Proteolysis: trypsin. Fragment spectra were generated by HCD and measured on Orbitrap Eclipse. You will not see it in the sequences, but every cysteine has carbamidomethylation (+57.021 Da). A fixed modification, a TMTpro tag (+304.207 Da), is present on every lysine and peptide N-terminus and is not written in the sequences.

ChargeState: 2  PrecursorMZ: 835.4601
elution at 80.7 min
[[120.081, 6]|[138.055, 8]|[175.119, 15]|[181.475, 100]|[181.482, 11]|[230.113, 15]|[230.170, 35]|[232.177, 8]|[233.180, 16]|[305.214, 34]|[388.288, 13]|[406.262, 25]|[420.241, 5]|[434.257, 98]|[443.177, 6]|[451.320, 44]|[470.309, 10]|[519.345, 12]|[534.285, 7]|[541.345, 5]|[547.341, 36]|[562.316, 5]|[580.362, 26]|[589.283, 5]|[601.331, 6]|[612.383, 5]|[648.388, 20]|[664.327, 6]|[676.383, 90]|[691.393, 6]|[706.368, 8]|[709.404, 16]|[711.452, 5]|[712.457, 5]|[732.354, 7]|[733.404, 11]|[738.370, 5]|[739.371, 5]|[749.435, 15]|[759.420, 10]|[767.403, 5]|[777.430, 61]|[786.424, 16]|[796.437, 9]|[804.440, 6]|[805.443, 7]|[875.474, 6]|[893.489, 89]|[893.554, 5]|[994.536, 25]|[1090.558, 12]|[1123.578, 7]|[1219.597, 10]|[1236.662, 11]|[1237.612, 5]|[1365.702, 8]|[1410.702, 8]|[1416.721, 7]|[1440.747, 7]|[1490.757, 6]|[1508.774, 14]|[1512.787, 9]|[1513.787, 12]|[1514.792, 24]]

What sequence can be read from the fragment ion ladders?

The neutral mass calculated from the precursor m/z 835.4601 and charge 2+ is 1668.906 Da.

y series, read from the C-terminus, beginning at water plus a proton (19.018):
y1 451.320: +432.302 = K(+304.21)
y2 580.362: +129.042 = E
y3 709.404: +129.042 = E
y4 796.437: +87.033 = S
y5 893.489: +97.052 = P
y6 994.536: +101.047 = T
y7 1123.578: +129.042 = E
y8 1236.662: +113.084 = L/I
The last y ion falls 433.25 short of MH+, which corresponds to E with the terminal +304.21

Starting from a proton (1.007), the b series reads from the N-terminus:
b1 434.257: +433.250 = E with the terminal +304.21
b2 547.341: +113.084 = L/I
b3 676.383: +129.042 = E
b4 777.430: +101.047 = T
b 1090.558: +313.128 = a gap, not read here
b 1219.597: +129.039 = E
Last b ion to whole peptide (MH+, less water): 432.31 = K(+304.21)

Answer: the peptide is ELETPSEEK, with calculated mass 1668.907 Da. The ladders do not distinguish L from I.

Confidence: 99%
Assigned peaks:
* 305.214 = intact tag
* 406.262 = a1
* 434.257 = b1
* 443.177 = internal-PSEE
* 451.320 = y1
* 519.345 = a2
* 547.341 = b2
* 580.362 = y2
* 648.388 = a3
* 676.383 = b3
* 691.393 = y3-H2O
* 709.404 = y3
* 749.435 = a4
* 759.420 = b4-H2O
* 777.430 = b4
* 796.437 = y4
* 875.474 = y5-H2O
* 893.489 = y5
* 994.536 = y6
* 1090.558 = b7
* 1123.578 = y7
* 1219.597 = b8
* 1236.662 = y8